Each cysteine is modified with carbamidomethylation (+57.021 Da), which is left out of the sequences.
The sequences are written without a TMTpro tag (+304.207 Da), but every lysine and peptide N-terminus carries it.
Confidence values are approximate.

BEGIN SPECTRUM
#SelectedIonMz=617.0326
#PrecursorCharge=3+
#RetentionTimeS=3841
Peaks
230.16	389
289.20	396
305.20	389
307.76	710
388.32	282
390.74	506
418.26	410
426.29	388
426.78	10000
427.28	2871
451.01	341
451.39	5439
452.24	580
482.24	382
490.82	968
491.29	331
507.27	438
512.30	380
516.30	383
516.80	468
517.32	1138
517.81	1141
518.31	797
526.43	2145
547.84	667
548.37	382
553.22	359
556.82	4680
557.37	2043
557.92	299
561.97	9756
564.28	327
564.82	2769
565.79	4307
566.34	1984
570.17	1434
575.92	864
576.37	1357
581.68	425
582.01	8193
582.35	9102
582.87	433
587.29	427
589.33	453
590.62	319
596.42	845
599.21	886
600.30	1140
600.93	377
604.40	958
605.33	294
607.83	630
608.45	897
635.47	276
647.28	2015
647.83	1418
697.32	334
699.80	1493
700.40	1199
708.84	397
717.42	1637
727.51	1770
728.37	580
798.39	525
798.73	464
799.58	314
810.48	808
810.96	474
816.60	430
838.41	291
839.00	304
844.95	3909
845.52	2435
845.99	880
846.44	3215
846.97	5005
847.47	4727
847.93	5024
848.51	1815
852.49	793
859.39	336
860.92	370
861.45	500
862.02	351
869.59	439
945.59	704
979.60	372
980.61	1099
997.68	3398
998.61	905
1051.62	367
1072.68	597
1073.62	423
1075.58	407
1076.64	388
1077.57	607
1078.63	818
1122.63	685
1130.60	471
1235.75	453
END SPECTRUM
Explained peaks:
mz,ion
451.39,y1
727.51,y3
869.59,y5
997.68,y6
556.82,y7^2
426.78,b4^2
980.61,b5
490.82,b5^2
1051.62,b6
526.43,b6^2
1122.63,b7
561.97,b7^2
1235.75,b8
699.80,b9^2
604.40,y8-H2O^2
517.32,b6-H2O^2
596.42,a2 or y2-H2O
452.24,y1 13C
728.37,y3 13C
998.61,y6 13C
Candidate sequences:
1. RYIDQAALYK (prob. 99%)
Matched intensity: 33% | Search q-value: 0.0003 | Source protein: beta-N-acetylhexosaminidase (KY5_2925c, A0A291Q8Z3) | Location: 201-210 | Species: Streptomyces formicae | Neutral mass: 1848.076 Da | Order not fixed by the main ion series: R1-I3

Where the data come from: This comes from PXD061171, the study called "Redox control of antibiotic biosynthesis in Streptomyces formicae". Organism: Streptomyces formicae. Recorded for this sample: material: whole-cell biomass; medium: SFM agar; time: 5 days growth. The peptides result from digestion with trypsin. The mass spectrometer used was Orbitrap Eclipse, with CID as the fragmentation method. Low-resolution MS/MS; allow 0.5 m/z on fragment masses.